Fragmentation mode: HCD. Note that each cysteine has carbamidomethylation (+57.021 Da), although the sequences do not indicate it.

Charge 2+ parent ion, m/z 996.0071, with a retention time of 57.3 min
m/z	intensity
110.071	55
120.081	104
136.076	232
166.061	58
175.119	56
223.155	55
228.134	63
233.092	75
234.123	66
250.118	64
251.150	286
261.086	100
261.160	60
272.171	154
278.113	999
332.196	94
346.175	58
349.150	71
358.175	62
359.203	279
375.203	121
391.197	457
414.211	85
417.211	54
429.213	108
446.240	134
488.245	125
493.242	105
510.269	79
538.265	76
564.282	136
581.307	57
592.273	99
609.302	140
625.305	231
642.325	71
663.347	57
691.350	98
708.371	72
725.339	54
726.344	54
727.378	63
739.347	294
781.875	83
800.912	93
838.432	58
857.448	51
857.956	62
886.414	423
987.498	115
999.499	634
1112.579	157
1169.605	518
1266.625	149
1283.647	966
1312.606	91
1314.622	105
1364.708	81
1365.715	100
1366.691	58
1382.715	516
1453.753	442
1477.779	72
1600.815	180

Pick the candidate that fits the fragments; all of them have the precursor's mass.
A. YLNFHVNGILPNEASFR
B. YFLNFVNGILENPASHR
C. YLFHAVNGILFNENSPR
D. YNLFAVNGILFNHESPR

YNLFAVNGILFNHESPR (D). Matched ions (b and y): 9 for A, 4 for B, 3 for C and 23 for D.

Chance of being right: 99%
Peaks accounted for: 110.07 -> immonium H; 120.08 -> immonium F; 136.08 -> immonium Y; 175.12 -> y1; 228.13 -> internal-NL; 250.12 -> a2; 261.09 -> b2-NH3; 261.16 -> internal-LF; 272.17 -> y2; 278.11 -> b2; 332.20 -> internal-LFA; 359.20 -> y3; 375.20 -> internal-NLF; 391.20 -> b3; 446.24 -> internal-NLFA; 488.25 -> y4; 510.27 -> a4; 538.27 -> b4; 581.31 -> a5; 592.27 -> b5-NH3; 609.30 -> b5; 625.31 -> y5; 642.33 -> y11(2+); 691.35 -> b6-NH3; 708.37 -> b6; 727.38 -> y13(2+); 739.35 -> y6; 800.91 -> y14(2+); 857.45 -> y15(2+); 857.96 -> y15(2+)+i; 886.41 -> y7; 987.50 -> prec-NH3(2+); 999.50 -> y8; 1112.58 -> y9; 1169.61 -> y10; 1266.63 -> y11-NH3; 1283.65 -> y11; 1364.71 -> y12-H2O; 1365.72 -> y12-H2O+i; 1382.72 -> y12; 1453.75 -> y13; 1600.82 -> y14